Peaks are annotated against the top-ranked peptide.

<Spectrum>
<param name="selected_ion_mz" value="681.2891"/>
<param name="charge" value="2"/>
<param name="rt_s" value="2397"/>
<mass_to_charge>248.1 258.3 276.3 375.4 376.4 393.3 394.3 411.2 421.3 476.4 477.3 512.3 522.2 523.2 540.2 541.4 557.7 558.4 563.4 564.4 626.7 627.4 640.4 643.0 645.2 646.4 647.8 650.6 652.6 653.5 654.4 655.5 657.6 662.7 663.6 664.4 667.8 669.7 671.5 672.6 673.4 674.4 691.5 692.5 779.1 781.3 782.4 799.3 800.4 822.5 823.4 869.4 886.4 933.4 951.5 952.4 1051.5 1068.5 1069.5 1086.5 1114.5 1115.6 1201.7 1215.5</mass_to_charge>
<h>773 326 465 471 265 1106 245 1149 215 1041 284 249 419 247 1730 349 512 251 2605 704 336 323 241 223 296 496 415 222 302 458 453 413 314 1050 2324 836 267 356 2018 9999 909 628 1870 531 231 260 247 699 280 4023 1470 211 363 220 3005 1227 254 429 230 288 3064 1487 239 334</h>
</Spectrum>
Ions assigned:
248.1  b2
258.3  y2-H2O
276.3  y2
375.4  y3
393.3  b3-H2O
394.3  b3-H2O 13C
411.2  b3
476.4  y4
477.3  y4 13C
512.3  a4
522.2  b4-H2O
540.2  b4
541.4  b4 13C
563.4  y5
564.4  y5 13C
672.6  precursor-H2O++
691.5  y6
692.5  y6 13C
781.3  b6-H2O
799.3  b6
800.4  b6 13C
822.5  y7
823.4  y7 13C
869.4  b7-NH3
886.4  b7
933.4  y8-H2O
951.5  y8
952.4  y8 13C
1068.5  b9-H2O
1086.5  b9
1114.5  y9
1115.6  y9 13C
1201.7  y10
1215.5  b10
Candidate peptides:
  C(cam)SYEMQSTVEK [0.99]
PTMs: carbamidomethylation on C1
Molecular formula: C55H88N14O22S2
Precursor mass error: -0.2 ppm
Explained intensity: 73%
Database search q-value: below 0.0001
Neutral mass: 1360.564 Da
Residues whose order the peaks leave open: none

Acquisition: The sample material stems from Magallana gigas. Protease: trypsin. The technique used to fragment the peptides was CID. Expect fragment mass errors of up to 0.5 m/z.